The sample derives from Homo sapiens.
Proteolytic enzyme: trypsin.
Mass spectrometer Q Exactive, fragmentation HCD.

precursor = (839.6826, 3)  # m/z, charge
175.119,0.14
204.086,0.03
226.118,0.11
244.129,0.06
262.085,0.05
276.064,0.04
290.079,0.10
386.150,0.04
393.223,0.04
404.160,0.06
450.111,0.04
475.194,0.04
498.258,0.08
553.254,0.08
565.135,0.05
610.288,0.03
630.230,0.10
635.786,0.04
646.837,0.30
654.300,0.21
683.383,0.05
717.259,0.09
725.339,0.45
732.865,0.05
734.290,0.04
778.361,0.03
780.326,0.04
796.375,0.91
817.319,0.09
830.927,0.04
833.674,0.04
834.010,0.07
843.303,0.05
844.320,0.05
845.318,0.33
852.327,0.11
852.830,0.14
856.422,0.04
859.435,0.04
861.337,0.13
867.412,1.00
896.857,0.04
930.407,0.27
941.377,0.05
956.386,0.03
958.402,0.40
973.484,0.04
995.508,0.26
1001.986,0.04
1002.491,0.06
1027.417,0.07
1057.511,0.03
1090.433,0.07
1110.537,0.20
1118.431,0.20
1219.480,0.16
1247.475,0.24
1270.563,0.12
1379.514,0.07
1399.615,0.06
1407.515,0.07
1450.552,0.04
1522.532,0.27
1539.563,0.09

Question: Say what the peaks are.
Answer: 175.12 y1; 244.13 int DK; 262.09 int TC[+57.0215]; 276.06 int C[+57.0215]D; 290.08 int C[+57.0215]E; 393.22 y3; 404.16 int C[+57.0215]DK; 450.11 int C[+57.0215]EC[+57.0215]; 475.19 int C[+57.0215]DKA; 498.26 y9^2+; 553.25 y4; 565.14 int C[+57.0215]EC[+57.0215]D; 630.23 b5; 635.79 y11^2+; 654.30 y5; 717.26 b6; 725.34 y6; 778.36 y7-H2O; 780.33 y13^2+; 796.38 y7; 817.32 a7; 833.67 precursor-H2O^3+; 834.01 precursor-NH3^3+; 845.32 b7; 852.33 b14-H2O^2+; 852.83 b14-NH3^2+; 861.34 b14^2+; 867.41 y8; 896.86 b15^2+; 930.41 a8; 941.38 b8-NH3; 958.40 b8; 995.51 y9; 1090.43 a9; 1110.54 y10; 1118.43 b9; 1219.48 a10; 1247.48 b10; 1270.56 y11; 1379.51 a11; 1399.62 y12; 1407.52 b11; 1522.53 b12

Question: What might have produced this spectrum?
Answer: [-17.0265]-QDSC[+57.0215]RSQLC[+57.0215]EC[+57.0215]DKAAATC[+57.0215]FAR (confidence 0.99)

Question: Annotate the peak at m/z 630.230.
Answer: The peak at m/z 630.230 is the ion b5, which here means the first 5 residues (QDSCR), charge 1+.